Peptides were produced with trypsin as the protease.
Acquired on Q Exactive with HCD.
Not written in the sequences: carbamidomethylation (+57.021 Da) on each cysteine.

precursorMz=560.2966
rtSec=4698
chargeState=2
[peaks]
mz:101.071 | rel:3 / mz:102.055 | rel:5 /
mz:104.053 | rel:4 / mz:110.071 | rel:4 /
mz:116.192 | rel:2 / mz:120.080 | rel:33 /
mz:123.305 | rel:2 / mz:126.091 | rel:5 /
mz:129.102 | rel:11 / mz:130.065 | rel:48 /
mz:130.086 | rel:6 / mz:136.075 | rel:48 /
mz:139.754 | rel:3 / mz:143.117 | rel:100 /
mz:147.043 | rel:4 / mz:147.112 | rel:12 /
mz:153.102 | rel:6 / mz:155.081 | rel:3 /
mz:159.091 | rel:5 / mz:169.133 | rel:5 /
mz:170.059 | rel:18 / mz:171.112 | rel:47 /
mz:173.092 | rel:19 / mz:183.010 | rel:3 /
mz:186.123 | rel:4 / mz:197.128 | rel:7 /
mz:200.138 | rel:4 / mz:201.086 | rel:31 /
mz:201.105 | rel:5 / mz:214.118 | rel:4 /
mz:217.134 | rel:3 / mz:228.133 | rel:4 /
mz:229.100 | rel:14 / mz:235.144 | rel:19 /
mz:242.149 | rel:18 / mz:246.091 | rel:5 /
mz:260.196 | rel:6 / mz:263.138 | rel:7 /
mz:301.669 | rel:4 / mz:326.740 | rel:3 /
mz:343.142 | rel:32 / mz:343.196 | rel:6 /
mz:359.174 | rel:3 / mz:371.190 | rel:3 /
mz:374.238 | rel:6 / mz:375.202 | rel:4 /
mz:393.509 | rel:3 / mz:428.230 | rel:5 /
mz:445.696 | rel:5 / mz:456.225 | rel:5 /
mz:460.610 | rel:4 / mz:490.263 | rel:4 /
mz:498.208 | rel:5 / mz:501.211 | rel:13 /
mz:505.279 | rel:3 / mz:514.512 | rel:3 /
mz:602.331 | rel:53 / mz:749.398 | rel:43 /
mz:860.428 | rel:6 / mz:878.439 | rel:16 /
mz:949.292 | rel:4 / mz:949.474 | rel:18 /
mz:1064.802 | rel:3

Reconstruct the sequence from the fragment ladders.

Since the precursor at m/z 560.2966 has charge 2+, its neutral mass is 1118.579 Da.

From the C-terminus, the y series, with water plus one proton (19.018) as its origin:
y1 147.112: +128.094 = K
y2 260.196: +113.084 = L/I
y3 374.238: +114.042 = N
y4 505.279: +131.041 = M
y5 602.331: +97.052 = P
y6 749.398: +147.067 = F
y7 878.439: +129.041 = E
y8 949.474: +71.035 = A
From: last y ion; to: whole peptide (MH+); difference: 170.11 = a gap consistent with A + V, or G + L/I

With a proton (1.007) as the starting point, the b ladder from the N-terminus reads:
b2 171.112: +170.105 = a gap consistent with A + V, or G + L/I
b3 242.149: +71.037 = A
b4 371.190: +129.041 = E

Result: [gap 170.105]AEFPMNLK, incomplete where a mass is shown. Mass does not tell L from I, so L stands for either.

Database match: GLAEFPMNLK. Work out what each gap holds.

170.105 Da is GL, whose residues add up to 170.106.
Whole peptide: calculated 1118.579 Da, measured 1118.579.

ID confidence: secure
Peak annotations:
102.055,imm E
104.053,imm M
120.080,imm F
129.102,y1-H2O
130.086,y1-NH3
143.117,a2
147.112,y1
153.102,b2-H2O
171.112,b2
173.092,internal-AE-CO
200.138,internal-NL-CO
201.086,internal-AE
201.105,internal-PM-CO
228.133,internal-NL
229.100,internal-PM
242.149,b3
246.091,internal-MN
260.196,y2
301.669,y5++
343.142,internal-PMN
343.196,a4
359.174,internal-MNL
371.190,b4
374.238,y3
375.202,y6++
456.225,internal-PMNL
505.279,y4
602.331,y5
749.398,y6
860.428,y7-H2O
878.439,y7
949.474,y8